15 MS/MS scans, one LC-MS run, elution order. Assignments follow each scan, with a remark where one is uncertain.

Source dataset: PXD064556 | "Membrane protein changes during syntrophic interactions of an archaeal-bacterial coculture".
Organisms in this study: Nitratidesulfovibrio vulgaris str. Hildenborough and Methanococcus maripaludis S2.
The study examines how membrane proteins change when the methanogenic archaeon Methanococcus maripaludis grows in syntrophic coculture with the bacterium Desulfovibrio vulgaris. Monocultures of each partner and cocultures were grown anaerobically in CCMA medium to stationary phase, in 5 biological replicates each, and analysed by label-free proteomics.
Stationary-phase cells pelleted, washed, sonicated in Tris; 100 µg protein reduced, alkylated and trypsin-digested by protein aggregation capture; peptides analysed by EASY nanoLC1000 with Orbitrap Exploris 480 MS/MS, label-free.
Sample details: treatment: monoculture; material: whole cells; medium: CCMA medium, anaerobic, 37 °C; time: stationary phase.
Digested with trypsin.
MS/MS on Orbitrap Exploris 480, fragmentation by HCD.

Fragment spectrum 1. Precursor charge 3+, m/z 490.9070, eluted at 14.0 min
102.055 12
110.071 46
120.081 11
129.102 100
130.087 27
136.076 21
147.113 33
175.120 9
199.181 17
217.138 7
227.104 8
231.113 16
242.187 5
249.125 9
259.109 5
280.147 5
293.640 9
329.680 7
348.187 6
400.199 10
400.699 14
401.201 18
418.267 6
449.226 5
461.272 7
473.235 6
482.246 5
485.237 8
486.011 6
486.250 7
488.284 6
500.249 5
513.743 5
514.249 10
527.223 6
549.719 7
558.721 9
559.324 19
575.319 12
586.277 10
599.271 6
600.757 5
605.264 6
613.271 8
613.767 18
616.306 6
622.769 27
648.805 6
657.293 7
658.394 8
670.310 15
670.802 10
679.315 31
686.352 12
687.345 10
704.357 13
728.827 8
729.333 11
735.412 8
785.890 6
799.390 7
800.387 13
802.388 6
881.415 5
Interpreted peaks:
- 147.113: y1 +K
- 418.267: y4 +TAV
- 558.721: y10++
- 622.769: y11++ +K
- 679.315: y12++ +L
- 527.223: b9++
- 613.271: b11++ +TA
- 129.102: y1-H2O
- 130.087: y1-NH3
- 549.719: y10-H2O++
- 613.767: y11-H2O++
- 670.310: y12-H2O++
- 670.802: y12-NH3++
- 199.181: a2
- 485.237: p-NH3+++
Match: ILKVSEDDDTAVK with a calcium ion in place of two protons (+37.947 Da) (unlocalised) - 0.90

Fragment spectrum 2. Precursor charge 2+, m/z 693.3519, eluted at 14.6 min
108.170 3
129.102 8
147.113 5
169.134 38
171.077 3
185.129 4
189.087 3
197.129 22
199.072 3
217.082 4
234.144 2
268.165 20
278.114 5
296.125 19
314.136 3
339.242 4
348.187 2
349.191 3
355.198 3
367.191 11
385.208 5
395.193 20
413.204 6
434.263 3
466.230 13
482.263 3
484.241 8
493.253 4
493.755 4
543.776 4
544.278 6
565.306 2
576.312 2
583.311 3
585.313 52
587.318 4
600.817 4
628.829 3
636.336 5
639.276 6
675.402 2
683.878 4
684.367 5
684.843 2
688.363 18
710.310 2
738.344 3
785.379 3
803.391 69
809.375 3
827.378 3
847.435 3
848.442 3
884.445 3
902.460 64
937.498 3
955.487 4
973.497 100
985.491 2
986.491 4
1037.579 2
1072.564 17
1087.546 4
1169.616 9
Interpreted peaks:
- 147.113: y1 +K
- 434.263: y4 +STV
- 587.318: y5 +H[Oxidation]
- 688.363: y6 +T
- 803.391: y7 +D
- 902.460: y8 +V
- 973.497: y9 +A
- 1072.564: y10 +V
- 1169.616: y11 +P
- 585.313: y11++
- 628.829: y12++ +S
- 217.082: b2 +ES
- 314.136: b3 +P
- 413.204: b4 +V
- 484.241: b5 +A
- 583.311: b6 +V
- 129.102: y1-H2O
- 785.379: y7-H2O
- 884.445: y8-H2O
- 955.487: y9-H2O
- 576.312: y11-H2O++
- 199.072: b2-H2O
- 296.125: b3-H2O
- 395.193: b4-H2O
- 466.230: b5-H2O
- 189.087: a2
- 385.208: a4
- 684.843: p-NH3++
- 169.134: int(PV-CO)
- 197.129: int(PV)
- 268.165: int(PVA)
- 355.198: int(SPVA)
- 482.263: int(PVAVD)
Match: ESPVAVDTH[Oxidation]STVK - 0.90
Matched intensity: 82%
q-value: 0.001

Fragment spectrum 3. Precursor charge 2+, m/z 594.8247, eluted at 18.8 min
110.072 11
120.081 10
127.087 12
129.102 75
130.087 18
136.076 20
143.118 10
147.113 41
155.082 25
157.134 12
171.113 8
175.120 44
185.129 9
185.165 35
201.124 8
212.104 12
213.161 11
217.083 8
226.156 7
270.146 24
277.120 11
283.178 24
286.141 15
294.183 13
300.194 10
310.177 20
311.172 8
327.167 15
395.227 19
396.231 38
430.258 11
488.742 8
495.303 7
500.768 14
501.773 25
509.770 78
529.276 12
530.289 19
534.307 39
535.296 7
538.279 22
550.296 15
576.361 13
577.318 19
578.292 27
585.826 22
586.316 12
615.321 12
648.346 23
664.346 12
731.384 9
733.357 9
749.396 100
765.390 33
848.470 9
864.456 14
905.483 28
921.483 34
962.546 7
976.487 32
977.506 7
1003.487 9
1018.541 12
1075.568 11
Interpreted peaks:
- 175.120: y1 +R
- 534.307: y4 +PYV
- 648.346: y5 +N
- 749.396: y6 +T
- 848.470: y7 +V
- 905.483: y8 +G
- 1018.541: y9 +P[Oxidation]
- 509.770: y9++
- 1075.568: y10 +G
- 538.279: y10++
- 171.113: b2 +LG
- 731.384: y6-H2O
- 500.768: y9-H2O++
- 529.276: y10-H2O++
- 143.118: a2
- 585.826: p-H2O++
- 586.316: p-NH3++
- 270.146: int(P[Oxidation]GV)
- 327.167: int(GP[Oxidation]GV)
- 136.076: Imm-Y
Match: LGP[Oxidation]GVTNPYVR - 0.75

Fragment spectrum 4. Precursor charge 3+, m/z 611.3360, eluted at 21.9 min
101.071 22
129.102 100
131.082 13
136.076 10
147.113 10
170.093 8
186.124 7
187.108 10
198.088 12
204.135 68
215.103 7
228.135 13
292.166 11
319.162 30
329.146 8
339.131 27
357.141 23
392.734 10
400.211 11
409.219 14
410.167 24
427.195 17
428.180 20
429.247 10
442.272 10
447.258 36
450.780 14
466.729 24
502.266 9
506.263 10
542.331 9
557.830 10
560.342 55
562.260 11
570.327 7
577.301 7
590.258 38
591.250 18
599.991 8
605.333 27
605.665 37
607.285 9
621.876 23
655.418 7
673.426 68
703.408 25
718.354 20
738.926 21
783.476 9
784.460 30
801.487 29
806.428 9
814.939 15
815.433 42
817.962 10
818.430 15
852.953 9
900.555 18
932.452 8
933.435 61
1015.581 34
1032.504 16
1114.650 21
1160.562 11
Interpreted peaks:
- 147.113: y1 +K
- 204.135: y2 +G
- 319.162: y3 +D
- 447.258: y4 +K
- 560.342: y5 +L
- 673.426: y6 +L
- 801.487: y7 +Q
- 900.555: y8 +V
- 450.780: y8++
- 1015.581: y9 +D
- 1114.650: y10 +V
- 557.830: y10++
- 621.876: y11++ +K
- 703.408: y12++ +Y
- 738.926: y13++ +A
- 817.962: y15++ +GT
- 198.088: b2 +QS[Dehydrated]
- 427.195: b5 +GTA
- 590.258: b6 +Y
- 718.354: b7 +K
- 409.219: b8++ +V
- 932.452: b9 +D
- 466.729: b9++
- 814.939: b15++
- 129.102: y1-H2O
- 186.124: y2-H2O
- 187.108: y2-NH3
- 429.247: y4-H2O
- 542.331: y5-H2O
- 655.418: y6-H2O
- 783.476: y7-H2O
- 784.460: y7-NH3
- 392.734: y7-NH3++
- 442.272: y8-NH3++
- 339.131: b4-NH3
- 410.167: b5-NH3
- 400.211: b8-H2O++
- 806.428: b15-NH3++
- 101.071: a1
- 170.093: a2
- 562.260: a6
- 605.333: p-H2O+++
- 605.665: p-NH3+++
- 215.103: int(VD)
- 228.135: int(VQ)
- 292.166: int(YK)
- 506.263: int(YKVD)
- 136.076: Imm-Y
Match: QS[Dehydrated]GTAYKVDVQLLKDGK - 0.75 or QSGT[Dehydrated]AYKVDVQLLKDGK - 0.10
These differ only in where the modification sits.

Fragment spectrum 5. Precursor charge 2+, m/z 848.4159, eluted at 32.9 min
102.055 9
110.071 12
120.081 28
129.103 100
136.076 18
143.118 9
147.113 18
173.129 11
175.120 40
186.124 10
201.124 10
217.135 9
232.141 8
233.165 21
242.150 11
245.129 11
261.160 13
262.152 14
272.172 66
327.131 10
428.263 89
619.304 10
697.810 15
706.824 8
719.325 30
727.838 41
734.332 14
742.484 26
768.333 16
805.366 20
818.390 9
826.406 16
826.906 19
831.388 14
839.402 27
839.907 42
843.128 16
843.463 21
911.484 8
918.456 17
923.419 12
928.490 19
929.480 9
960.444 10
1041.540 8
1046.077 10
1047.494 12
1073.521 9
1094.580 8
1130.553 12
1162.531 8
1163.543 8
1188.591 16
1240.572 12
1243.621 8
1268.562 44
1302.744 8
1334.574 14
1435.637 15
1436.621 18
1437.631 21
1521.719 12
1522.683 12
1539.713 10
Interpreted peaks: nothing assigned
Match: unassigned

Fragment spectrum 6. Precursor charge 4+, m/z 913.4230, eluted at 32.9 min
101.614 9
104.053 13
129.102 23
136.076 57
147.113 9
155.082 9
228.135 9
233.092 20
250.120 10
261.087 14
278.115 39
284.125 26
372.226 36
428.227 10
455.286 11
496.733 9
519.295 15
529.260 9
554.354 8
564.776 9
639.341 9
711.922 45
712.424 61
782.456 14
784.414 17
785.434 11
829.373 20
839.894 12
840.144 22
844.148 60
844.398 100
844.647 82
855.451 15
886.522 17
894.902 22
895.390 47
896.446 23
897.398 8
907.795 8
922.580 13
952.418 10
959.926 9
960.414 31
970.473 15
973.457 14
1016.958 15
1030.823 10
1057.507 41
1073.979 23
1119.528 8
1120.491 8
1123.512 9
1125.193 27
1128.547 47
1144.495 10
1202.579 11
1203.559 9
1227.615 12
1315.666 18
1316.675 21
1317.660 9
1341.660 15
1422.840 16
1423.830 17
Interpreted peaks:
- 147.113: y1 +K
- 372.226: y3 +PQ
- 519.295: y4 +F
- 784.414: y7 +GAH
- 855.451: y8 +A
- 428.227: y8++
- 970.473: y9 +D
- 1057.507: y10 +S
- 529.260: y10++
- 1128.547: y11 +A
- 564.776: y11++
- 1227.615: y12 +V
- 1341.660: y13 +N
- 278.115: b2 +YN
- 129.102: y1-H2O
- 261.087: b2-NH3
- 250.120: a2
- 284.125: int(PGE)
- 104.053: Imm-M
- 136.076: Imm-Y
Match: YNPGETASNDVLQRGDTDMMINVASDAGAHFPQK via the M+1 peak - 0.35 or YNPGETASN[Deamidated]DVLQRGDTDMMINVASDAGAHFPQK - 0.30 or YNPGETASNDVLQ[Deamidated]RGDTDMMINVASDAGAHFPQK - 0.15

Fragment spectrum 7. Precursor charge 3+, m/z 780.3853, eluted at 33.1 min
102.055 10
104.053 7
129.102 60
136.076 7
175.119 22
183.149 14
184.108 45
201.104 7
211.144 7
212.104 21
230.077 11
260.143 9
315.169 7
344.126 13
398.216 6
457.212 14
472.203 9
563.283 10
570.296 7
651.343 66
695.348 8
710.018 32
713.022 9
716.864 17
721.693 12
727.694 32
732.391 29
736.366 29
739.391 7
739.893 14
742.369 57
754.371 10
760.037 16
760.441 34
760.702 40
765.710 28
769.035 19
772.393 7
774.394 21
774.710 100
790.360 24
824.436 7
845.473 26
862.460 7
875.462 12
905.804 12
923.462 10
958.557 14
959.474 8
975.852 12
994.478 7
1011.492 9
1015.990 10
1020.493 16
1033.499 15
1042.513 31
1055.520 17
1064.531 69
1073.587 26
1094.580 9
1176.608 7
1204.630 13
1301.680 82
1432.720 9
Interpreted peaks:
- 175.119: y1 +R
- 760.441: y7
- 457.212: y8++ +D[Cation:Ca]
- 736.366: y14++
- 923.462: y17++ +FVQ
- 1015.990: y19++ +NA
- 1064.531: y20++ +P
- 710.018: y20+++
- 742.369: y21+++ +P
- 212.104: b2 +NP
- 1055.520: y20-H2O++
- 184.108: a2
- 774.394: p-H2O+++
- 774.710: p-NH3+++
Match: NPPNAFVQTGVSTIDGTNTLVR, carrying a calcium ion in place of two protons (+37.947 Da) at an undetermined site - 0.25

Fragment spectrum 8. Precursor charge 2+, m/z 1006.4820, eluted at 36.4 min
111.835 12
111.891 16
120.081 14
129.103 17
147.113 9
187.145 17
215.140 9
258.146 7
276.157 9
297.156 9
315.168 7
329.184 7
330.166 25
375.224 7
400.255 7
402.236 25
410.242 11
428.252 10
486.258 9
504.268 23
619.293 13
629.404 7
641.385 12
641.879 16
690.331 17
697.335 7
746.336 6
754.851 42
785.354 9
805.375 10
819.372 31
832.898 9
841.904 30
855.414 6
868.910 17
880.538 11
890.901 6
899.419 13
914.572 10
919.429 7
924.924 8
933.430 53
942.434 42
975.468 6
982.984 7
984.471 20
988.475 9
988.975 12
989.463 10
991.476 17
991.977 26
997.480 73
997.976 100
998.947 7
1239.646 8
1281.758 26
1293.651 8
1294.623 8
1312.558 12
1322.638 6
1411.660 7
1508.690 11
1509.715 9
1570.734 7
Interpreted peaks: nothing assigned
Match: no peptide assigned

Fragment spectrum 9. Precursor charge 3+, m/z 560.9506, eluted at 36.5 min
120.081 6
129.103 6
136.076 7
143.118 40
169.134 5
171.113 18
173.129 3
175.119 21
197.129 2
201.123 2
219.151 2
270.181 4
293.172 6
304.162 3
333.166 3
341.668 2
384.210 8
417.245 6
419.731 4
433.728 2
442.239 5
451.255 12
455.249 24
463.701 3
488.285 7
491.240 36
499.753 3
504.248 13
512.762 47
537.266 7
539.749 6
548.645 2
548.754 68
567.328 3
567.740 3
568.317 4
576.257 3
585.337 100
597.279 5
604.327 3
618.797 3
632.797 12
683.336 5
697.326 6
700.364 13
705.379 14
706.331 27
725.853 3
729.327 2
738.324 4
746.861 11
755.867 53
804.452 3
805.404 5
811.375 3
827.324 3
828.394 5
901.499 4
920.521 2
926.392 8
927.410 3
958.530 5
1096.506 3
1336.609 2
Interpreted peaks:
- 175.119: y1 +R
- 304.162: y2 +E
- 488.285: y4 +AI
- 585.337: y5 +P
- 293.172: y5++
- 576.257: y10++
- 632.797: y11++ +I
- 706.331: y12++ +F
- 755.867: y13++ +V
- 504.248: y13+++
- 805.404: y14++ +V
- 537.266: y14+++
- 171.113: b2 +AV
- 270.181: b3 +V
- 1096.506: b10
- 567.328: y5-H2O
- 568.317: y5-NH3
- 567.740: y10-NH3++
- 697.326: y12-H2O++
- 746.861: y13-H2O++
- 143.118: a2
- 120.081: Imm-F
Match: AVVFINLADDPAIER and a calcium ion in place of two protons (+37.947 Da), position not fixed by the fragments - 0.85

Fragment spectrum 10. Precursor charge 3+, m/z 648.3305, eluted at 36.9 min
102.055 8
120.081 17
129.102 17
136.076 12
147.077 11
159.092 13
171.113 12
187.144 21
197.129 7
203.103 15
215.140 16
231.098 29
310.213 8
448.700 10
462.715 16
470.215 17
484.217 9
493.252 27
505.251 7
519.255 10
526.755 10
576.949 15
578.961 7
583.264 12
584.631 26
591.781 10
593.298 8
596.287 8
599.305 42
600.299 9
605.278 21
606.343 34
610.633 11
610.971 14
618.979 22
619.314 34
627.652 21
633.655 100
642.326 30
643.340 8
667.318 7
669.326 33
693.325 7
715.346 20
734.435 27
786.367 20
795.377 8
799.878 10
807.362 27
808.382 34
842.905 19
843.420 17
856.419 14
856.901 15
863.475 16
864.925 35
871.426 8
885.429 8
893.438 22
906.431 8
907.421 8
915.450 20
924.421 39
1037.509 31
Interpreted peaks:
- 493.252: y4
- 606.343: y5 +I
- 734.435: y6 +K
- 863.475: y7 +E
- 715.346: y12++
- 808.382: y13++ +W
- 864.925: y14++ +L
- 576.949: y14+++
- 915.450: y15++ +T
- 610.633: y15+++
- 215.140: b2 +LT
- 669.326: b11++
- 799.878: y13-NH3++
- 856.419: y14-NH3++
- 197.129: b2-H2O
- 310.213: b3-H2O
- 187.144: a2
- 642.326: p-H2O+++
- 102.055: Imm-E
- 120.081: Imm-F
- 159.092: Imm-W
- 610.971: y15+++ isotope
Match: LTLWTENAIEKINGRF, carrying a calcium ion in place of two protons (+37.947 Da) at an undetermined site - 0.90

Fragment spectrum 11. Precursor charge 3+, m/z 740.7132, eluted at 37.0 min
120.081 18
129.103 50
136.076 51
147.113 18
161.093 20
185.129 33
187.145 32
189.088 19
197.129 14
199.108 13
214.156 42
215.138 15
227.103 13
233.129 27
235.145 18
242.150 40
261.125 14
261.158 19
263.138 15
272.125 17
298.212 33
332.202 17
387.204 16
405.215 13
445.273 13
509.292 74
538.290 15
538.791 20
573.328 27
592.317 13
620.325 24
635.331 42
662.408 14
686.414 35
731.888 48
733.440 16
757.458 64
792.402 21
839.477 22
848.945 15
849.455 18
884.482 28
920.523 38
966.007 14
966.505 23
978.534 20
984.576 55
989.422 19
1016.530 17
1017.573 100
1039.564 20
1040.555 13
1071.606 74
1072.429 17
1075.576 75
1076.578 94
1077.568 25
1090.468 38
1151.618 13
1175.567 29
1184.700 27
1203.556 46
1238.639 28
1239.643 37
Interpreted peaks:
- 147.113: y1 +K
- 261.158: y2 +N
- 445.273: y4 +IA
- 573.328: y5 +Q
- 686.414: y6 +L
- 757.458: y7 +A
- 920.523: y8 +Y
- 1017.573: y9 +P
- 509.292: y9++
- 792.402: y14++
- 848.945: y15++ +L
- 884.482: y16++ +A
- 966.007: y17++ +Y
- 1016.530: y18++ +T
- 189.088: b2 +TS
- 989.422: b9
- 1090.468: b10 +T
- 1203.556: b11 +L
- 129.103: y1-H2O
- 272.125: b3-H2O
- 161.093: a2
- 1175.567: a11
- 136.076: Imm-Y
- 849.455: y15++ isotope
- 966.505: y17++ isotope
Match: TSTYALTNDTLPYALQIANK plus a sodium ion in place of a proton (+21.982 Da), site not determined - 0.90

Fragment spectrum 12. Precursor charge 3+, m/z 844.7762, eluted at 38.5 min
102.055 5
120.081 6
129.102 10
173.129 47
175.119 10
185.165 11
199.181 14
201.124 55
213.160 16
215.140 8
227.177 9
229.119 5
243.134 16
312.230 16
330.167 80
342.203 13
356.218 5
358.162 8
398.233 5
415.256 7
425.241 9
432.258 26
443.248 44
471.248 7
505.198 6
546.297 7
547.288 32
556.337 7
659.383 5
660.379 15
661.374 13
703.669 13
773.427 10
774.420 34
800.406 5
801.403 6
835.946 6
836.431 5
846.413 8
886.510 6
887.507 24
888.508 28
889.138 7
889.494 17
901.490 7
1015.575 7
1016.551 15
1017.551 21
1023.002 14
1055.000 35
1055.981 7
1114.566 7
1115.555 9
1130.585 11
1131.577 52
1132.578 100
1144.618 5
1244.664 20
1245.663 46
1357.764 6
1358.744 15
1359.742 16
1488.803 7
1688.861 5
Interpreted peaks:
- 175.119: y1 +R
- 659.383: y6
- 358.162: b5++
- 471.248: b7++ +LL
- 102.055: Imm-E
- 120.081: Imm-F
Match: WHIDYLLEFSNVKEVNVTLGR - 0.20 or ILDIEM[Oxidation]IPENGFELEELSPKAK via the M+1 peak - 0.10
More than one sequence is compatible with the scan.

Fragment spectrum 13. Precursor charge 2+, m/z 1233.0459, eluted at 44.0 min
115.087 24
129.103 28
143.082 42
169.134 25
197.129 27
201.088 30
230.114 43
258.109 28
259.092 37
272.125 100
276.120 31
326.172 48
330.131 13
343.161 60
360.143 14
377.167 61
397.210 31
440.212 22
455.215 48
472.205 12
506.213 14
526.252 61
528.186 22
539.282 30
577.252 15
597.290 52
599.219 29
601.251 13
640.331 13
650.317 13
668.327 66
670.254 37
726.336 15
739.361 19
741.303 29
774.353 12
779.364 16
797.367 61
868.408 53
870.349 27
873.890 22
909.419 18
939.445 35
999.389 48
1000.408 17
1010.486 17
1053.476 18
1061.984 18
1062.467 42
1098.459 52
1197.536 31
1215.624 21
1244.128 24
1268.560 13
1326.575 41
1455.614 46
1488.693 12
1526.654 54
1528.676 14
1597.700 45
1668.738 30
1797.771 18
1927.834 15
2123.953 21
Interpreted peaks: nothing assigned
Match: unassigned

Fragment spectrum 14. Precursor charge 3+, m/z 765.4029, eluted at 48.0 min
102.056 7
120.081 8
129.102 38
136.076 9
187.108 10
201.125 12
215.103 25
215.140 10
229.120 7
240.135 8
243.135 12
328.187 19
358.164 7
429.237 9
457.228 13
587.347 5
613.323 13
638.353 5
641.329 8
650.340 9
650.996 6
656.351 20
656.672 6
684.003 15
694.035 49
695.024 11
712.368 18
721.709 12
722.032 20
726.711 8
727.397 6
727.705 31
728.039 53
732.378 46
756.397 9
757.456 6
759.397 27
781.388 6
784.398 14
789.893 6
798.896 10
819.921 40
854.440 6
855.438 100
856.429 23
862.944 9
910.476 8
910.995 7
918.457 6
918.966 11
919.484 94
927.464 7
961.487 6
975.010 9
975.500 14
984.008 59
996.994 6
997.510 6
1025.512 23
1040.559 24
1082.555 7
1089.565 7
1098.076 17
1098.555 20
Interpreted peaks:
- 781.388: y8
- 784.398: y15++
- 819.921: y16++ +A
- 855.438: y17++ +A
- 919.484: y18++ +K
- 984.008: y19++ +E
- 1040.559: y20++ +L
- 694.035: y20+++
- 1098.076: y21++ +D
- 215.103: b2 +VD
- 328.187: b3 +L
- 457.228: b4 +E
- 656.351: b6 +KA
- 727.397: b7 +A
- 961.487: b18++
- 996.994: b19++ +A
- 1025.512: b20++ +G
- 732.378: y14-NH3++
- 910.476: y18-H2O++
- 975.010: y19-H2O++
- 975.500: y19-NH3++
- 1089.565: y21-NH3++
- 638.353: b6-H2O
- 187.108: a2
- 429.237: a4
- 759.397: p-H2O+++
- 201.125: int(DL-CO)
- 215.140: int(LE-CO)
- 229.120: int(DL)
- 243.135: int(LE)
- 358.164: int(DLE)
- 102.056: Imm-E
Match: VDLEKAASTEEVKLALDAAGLL with a calcium ion in place of two protons (+37.947 Da); the site is not settled - 0.90

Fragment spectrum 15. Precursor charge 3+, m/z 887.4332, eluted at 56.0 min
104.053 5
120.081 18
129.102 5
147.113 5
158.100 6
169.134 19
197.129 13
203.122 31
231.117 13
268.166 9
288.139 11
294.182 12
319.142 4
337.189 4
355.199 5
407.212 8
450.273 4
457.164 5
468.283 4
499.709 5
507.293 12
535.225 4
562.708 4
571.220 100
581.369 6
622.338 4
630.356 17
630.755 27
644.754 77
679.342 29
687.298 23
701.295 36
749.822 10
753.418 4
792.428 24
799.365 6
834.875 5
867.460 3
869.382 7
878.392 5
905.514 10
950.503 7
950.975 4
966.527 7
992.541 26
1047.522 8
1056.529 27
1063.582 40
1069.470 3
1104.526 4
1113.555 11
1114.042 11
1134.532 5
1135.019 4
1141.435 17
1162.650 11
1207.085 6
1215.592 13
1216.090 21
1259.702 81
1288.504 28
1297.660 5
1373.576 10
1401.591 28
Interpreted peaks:
- 147.113: y1 +K
- 294.182: y2 +F
- 197.129: y3++ +V
- 507.293: y4 +N
- 679.342: y6 +GD
- 792.428: y7 +L
- 905.514: y8 +L
- 992.541: y9 +S
- 1063.582: y10 +A
- 1162.650: y11 +V
- 1259.702: y12 +P
- 630.356: y12++
- 1056.529: y19++
- 1113.555: y20++ +N
- 1215.592: y22++ +GF
- 231.117: b2 +MV
- 288.139: b3 +G
- 1141.435: b10
- 1288.504: b11 +F
- 1401.591: b12 +I
- 129.102: y1-H2O
- 1047.522: y19-H2O++
- 1207.085: y22-NH3++
- 203.122: a2
- 268.166: int(PVA)
- 319.142: int(GFN)
- 355.199: int(PVAS)
- 468.283: int(PVASL)
- 581.369: int(PVASLL)
- 104.053: Imm-M
- 120.081: Imm-F
- 1216.090: y22++ isotope
Match: MVGFNPDNIDFIPVASLLGDNVFK + a calcium ion in place of two protons (+37.947 Da) (site open) - 0.90